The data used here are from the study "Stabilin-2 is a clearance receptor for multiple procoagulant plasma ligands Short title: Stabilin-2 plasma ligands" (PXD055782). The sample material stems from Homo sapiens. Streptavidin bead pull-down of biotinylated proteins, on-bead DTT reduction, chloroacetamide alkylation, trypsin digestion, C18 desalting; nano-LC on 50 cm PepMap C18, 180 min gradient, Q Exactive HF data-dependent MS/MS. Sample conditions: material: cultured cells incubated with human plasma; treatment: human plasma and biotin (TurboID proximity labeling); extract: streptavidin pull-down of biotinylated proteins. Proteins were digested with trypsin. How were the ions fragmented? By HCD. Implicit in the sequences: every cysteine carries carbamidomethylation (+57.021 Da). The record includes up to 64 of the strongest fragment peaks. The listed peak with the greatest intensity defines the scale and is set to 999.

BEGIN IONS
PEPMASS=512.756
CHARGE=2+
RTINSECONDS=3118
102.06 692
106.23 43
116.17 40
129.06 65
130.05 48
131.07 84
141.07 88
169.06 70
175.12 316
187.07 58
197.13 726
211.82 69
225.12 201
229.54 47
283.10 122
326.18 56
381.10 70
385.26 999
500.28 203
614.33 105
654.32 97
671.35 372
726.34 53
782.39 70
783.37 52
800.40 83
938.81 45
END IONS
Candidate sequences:
#1 [Gln->pyro-Glu]-QLEGNDPLR, 99%
Chemical formula: C43H69N13O16
Calculated mass: 1023.4985 Da
Intensity explained: 83%
Protein match: Stabilin-2 (STAB2, Q8WWQ8)
Precursor neutral mass: 1023.497 Da
Fragment matches: y1 = 175.12; y3 = 385.26; y4 = 500.28; y5 = 614.33; y6 = 671.35; y7 = 800.40; b2 = 225.12; y6-NH3 = 654.32; y7-NH3 = 783.37; a2 = 197.13; a3 = 326.18; int EG-H2O = 169.06; int EG = 187.07; immonium E = 102.06